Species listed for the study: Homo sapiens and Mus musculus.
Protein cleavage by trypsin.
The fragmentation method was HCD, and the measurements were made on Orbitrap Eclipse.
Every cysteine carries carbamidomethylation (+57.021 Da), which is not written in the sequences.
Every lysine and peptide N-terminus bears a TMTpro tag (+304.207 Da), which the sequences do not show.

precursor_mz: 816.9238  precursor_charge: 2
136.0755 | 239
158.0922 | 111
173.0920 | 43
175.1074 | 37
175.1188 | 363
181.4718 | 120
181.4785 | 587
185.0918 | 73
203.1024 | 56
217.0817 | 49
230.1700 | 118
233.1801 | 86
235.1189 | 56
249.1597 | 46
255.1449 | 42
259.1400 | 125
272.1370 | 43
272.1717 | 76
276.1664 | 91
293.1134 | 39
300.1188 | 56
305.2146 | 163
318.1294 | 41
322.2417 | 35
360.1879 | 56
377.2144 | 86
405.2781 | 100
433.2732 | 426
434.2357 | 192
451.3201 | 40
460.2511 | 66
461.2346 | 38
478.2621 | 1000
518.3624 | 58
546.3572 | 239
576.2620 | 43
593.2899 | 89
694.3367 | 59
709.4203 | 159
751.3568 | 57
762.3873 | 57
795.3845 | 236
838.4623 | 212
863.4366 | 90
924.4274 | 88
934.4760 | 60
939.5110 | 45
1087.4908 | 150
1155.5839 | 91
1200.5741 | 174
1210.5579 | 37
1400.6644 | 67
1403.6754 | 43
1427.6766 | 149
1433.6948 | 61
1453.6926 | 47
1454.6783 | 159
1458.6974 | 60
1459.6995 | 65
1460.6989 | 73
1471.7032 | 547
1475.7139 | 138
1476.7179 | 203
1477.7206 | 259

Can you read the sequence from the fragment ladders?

The precursor ion at m/z 816.9238 carries charge 2+, so its neutral mass is 1631.833 Da.

y ions read from the C-terminal end; the starting point is water plus a proton (19.018):
y1 175.1188: +156.1010 = R
y2 276.1664: +101.0476 = T
y3 377.2144: +101.0480 = T
y4 478.2621: +101.0477 = T
y5 593.2899: +115.0278 = D
y6 694.3367: +101.0468 = T
y7 795.3845: +101.0478 = T
y8 924.4274: +129.0429 = E
y9 1087.4908: +163.0634 = Y
y10 1200.5741: +113.0833 = L/I
How far from the last y ion to MH+? 432.27 = Q with the terminal +304.21

With a proton (1.007) as the starting point, the b ladder from the N-terminus reads:
b1 433.2732: +432.2659 = Q with the terminal +304.21
b2 546.3572: +113.0840 = L/I
b3 709.4203: +163.0631 = Y
b4 838.4623: +129.0420 = E
b5 939.5110: +101.0487 = T
b7 1155.5839: +216.0729 = a gap that fits D + T, or E + S (order open)

Result: QLYETTDTTTR, 1631.833 Da (calculated). Telling L from I takes more than these masses.

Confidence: 0.99
Identified fragments:
y4 478.26
b1 433.27
y1 175.12
b2 546.36
Imm-Y 136.08
y7 795.38
b4 838.46
y10 1200.57
intact tag 305.21
b3 709.42
y9 1087.49
y2-NH3 259.14
y1-NH3 158.09
a1 405.28
b7 1155.58
y2 276.17
y5 593.29
y8 924.43
y3 377.21
internal TT-H2O 185.09
y4-H2O 460.25
y6 694.34
a2 518.36
y3-NH3 360.19
internal TT 203.10
internal TTD-H2O 300.12
internal TD 217.08
b5 939.51
y5-NH3 576.26
internal TTD 318.13
internal YE 293.11
y4-NH3 461.23
internal TT-CO 175.11